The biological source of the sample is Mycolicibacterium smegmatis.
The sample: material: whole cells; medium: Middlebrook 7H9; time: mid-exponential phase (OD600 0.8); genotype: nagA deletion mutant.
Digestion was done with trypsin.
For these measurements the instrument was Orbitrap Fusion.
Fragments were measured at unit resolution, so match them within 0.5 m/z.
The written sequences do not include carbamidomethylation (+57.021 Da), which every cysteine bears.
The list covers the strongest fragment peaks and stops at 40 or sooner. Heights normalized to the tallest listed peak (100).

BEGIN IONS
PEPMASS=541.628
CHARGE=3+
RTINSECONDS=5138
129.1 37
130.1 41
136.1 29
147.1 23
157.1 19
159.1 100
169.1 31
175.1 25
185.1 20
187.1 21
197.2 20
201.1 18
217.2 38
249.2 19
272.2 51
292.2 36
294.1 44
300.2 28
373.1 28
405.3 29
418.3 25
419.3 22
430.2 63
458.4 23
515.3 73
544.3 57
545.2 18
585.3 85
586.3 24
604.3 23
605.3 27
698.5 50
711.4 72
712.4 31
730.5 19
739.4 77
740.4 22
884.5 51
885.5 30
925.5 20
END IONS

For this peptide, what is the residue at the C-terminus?
Lysine, i.e. K.

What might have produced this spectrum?
RTDGLPVWIYQFK, probability 99%

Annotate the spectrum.
- 147.1: y1
- 294.1: y2
- 585.3: y4
- 698.5: y5
- 884.5: y6
- 373.1: b3
- 187.1: b3++
- 430.2: b4
- 272.2: b5++
- 739.4: b7
- 925.5: b8
- 405.3: y3-NH3
- 129.1: a1 or y1-H2O
- 136.1: Imm-Y
- 159.1: Imm-W
- 586.3: y4 iso1
- 740.4: b7 iso1
- 885.5: y6 iso1

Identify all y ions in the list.
y1, y2, y4, y5 and y6.

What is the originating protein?
NAD-specific glutamate dehydrogenase (gdh, A0R1C2), residues 566 to 578.

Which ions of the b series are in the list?
b3, b4, b5, b7 and b8.